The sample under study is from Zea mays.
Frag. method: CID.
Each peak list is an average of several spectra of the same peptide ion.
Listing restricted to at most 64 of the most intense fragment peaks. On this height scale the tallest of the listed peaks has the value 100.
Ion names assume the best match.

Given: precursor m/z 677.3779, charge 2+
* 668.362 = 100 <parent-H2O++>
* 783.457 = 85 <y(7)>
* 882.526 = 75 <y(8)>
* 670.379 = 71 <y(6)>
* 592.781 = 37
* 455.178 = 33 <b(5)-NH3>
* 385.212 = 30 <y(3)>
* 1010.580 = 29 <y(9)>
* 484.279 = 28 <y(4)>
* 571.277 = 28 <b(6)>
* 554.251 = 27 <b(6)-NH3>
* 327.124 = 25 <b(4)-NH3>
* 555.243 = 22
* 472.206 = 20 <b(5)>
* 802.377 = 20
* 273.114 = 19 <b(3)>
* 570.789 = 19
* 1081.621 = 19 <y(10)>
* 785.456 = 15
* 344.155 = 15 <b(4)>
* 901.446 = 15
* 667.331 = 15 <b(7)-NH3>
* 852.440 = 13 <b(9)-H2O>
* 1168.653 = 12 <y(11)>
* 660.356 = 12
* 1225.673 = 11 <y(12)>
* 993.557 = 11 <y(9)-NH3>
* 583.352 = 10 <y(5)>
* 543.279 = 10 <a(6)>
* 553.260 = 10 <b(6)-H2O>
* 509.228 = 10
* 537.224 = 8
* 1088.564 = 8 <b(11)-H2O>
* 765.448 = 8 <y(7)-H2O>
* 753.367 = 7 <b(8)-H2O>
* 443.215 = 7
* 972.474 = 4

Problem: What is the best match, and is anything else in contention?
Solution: QGSAQVISVVHTK
Confidence: almost certain